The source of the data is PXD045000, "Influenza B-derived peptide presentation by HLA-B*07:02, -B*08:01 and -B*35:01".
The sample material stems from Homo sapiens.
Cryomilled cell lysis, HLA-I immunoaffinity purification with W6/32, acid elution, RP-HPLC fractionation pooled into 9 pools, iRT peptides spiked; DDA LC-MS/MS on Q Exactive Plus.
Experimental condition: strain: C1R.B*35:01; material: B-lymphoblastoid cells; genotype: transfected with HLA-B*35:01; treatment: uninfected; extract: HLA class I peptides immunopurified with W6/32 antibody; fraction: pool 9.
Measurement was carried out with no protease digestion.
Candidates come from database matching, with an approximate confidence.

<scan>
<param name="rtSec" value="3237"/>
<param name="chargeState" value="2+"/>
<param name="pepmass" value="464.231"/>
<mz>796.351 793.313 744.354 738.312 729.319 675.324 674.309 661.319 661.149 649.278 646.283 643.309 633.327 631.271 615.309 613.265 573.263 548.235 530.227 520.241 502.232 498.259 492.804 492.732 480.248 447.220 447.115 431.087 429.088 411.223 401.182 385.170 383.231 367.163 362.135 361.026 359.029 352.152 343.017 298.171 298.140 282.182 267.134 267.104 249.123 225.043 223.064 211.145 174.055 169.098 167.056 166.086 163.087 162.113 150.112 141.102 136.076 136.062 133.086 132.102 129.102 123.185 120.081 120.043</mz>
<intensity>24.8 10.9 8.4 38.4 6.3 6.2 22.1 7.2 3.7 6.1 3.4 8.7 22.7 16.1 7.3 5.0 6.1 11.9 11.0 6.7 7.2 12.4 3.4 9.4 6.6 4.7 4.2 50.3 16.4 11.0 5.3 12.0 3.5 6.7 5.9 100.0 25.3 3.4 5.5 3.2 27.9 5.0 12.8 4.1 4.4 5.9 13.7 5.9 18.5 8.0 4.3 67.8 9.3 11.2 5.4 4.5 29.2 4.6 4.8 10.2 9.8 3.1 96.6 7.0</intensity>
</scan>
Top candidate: IPAESYTF
Chance of being right: 99%
Elemental formula: C44H62N8O14; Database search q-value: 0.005; Taxon: Homo sapiens; Precursor neutral mass: 926.447 Da
Annotated peaks: 166.086: y1, 267.134: y2, 211.145: b2, 282.182: b3, 411.223: b4, 498.259: b5, 661.319: b6, 249.123: y2-H2O, 796.351: y7-H2O, 480.248: b5-H2O, 643.309: b6-H2O, 744.354: b7-H2O, 383.231: a4, 633.327: a6, 298.140: internal PAE, 352.152: internal SYT, 385.170: internal PAES, 548.235: internal PAESY, 120.081: imm(F), 136.076: imm(Y)